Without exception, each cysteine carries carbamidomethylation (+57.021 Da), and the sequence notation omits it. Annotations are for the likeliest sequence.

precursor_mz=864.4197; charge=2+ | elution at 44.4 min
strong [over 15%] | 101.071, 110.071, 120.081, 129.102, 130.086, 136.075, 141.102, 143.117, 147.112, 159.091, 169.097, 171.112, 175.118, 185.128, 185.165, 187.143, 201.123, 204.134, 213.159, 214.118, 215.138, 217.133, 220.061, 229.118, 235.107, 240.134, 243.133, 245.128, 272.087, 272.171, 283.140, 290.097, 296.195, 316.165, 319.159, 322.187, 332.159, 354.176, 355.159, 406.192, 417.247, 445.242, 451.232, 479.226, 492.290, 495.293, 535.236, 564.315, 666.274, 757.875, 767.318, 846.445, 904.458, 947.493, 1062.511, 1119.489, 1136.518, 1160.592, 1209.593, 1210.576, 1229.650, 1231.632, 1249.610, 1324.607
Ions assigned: y1 147.112 | y2 204.134 | y3 319.159 | y4 406.192 | y5 535.236 | y6 666.274 | y7 767.318 | y10 1136.518 | y11 1249.610 | b2 245.128 | b3 316.165 | b4 479.226 | y1-H2O 129.102 | y1-NH3 130.086 | y10-NH3 1119.489 | a2 217.133 | a4 451.232 | internal PAY 332.159 | internal PAYL 445.242 | imm Q 101.071 | imm F 120.081 | imm Y 136.075
Proposed peptide: FPAYLQQLTMESN(deam)GK (confidence 0.99)
Modified residues: deamidation on N13 | Calculated monoisotopic mass: 1726.8236 Da | Explained intensity: 37% | Bond coverage: 11 of 14 | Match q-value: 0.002 | Precursor neutral mass: 1726.825 Da | Order taken from the database: F1-P2, Q6-L8

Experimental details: Ancient human dental calculus specimens were analysed to compare how the demineralisation acid (EDTA or HCl) and the protein extraction method (ultrafiltration, acetone precipitation or SP3 magnetic beads) affect recovered proteome complexity and sequence coverage. Soluble and insoluble (GuHCl) protein fractions were processed separately or pooled, with extraction blanks run alongside. Recorded for this sample: organism: Homo sapiens; material: ancient dental calculus; protein fraction: insoluble (GuHCl). The protein sample was treated with trypsin for digestion.